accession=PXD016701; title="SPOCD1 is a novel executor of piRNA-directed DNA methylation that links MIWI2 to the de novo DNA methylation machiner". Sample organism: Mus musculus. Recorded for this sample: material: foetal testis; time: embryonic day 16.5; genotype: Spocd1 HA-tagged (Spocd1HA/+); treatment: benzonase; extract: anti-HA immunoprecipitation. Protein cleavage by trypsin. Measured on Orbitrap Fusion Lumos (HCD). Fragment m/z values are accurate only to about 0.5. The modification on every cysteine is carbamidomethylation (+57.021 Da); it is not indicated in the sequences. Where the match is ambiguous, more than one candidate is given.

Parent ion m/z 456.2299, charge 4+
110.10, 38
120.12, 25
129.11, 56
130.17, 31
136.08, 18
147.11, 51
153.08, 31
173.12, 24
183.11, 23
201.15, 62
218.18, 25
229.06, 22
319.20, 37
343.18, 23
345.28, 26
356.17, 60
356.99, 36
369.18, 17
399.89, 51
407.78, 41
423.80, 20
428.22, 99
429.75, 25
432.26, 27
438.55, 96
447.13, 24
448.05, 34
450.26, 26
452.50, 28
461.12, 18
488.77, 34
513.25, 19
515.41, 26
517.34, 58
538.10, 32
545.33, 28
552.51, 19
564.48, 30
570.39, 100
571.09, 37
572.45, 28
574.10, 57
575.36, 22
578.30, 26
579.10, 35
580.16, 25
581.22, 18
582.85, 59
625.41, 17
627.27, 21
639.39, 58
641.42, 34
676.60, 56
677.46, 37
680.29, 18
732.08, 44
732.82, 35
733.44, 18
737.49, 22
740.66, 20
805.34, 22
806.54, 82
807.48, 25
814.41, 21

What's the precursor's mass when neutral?
Computed: 1820.890 Da. Method: (m/z − 1.00728) × 4.

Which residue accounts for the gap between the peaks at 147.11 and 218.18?
With a residue mass of 71.04, alanine (A) matches the gap of 71.07.

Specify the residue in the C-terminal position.
K = lysine.

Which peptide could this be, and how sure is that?
LPMQAHDSHEMLLTAK (99%)

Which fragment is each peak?
110.10 = imm(H), 129.11 = y1-H2O, 147.11 = y1, 183.11 = a2, 218.18 = y2, 319.20 = y3, 428.22 = y11³⁺, 432.26 = y4, 513.25 = a5, 515.41 = y9²⁺, 538.10 = y14³⁺, 545.33 = y5, 570.39 = y15³⁺, 574.10 = b10²⁺, 639.39 = b11²⁺, 641.42 = y11²⁺, 676.60 = y6 or y12²⁺, 805.34 = y7, 806.54 = y14²⁺